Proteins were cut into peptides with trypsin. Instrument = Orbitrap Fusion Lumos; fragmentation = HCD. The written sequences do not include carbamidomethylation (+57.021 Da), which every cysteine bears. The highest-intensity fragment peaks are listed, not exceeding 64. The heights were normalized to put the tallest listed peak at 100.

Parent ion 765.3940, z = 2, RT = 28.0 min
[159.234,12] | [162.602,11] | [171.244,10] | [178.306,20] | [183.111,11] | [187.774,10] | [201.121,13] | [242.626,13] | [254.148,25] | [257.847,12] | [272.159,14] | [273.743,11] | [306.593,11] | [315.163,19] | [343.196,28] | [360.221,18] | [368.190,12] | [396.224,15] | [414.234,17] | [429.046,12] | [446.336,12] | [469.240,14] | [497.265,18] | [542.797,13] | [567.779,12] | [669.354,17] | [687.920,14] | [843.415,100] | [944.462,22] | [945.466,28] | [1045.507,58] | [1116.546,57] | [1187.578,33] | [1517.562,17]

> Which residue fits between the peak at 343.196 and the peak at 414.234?
They sit 71.038 apart, and that matches alanine (A) (residue mass 71.037).

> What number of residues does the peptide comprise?
Length: 17 residues.

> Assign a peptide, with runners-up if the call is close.
VTAAAATTPAAEDAAAK
Confidence in the match: confident

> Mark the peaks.
183.11 b2-H2O
201.12 b2
254.15 b3-H2O
272.16 b3
315.16 TAAA internal
343.20 b4
360.22 y4
396.22 b5-H2O
414.23 b5
669.35 b8-H2O
843.42 y9
944.46 y10
1045.51 y11
1116.55 y12
1187.58 y13

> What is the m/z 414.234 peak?
m/z 414.234 is b5: the first 5 residues (VTAAA), charge 1+.

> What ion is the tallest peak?
m/z 843.415, ion y9, the last 9 residues (PAAEDAAAK), charge 1+.

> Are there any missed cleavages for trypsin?
Missed sites: 0.

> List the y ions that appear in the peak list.
y4, y9, y10, y11, y12 and y13.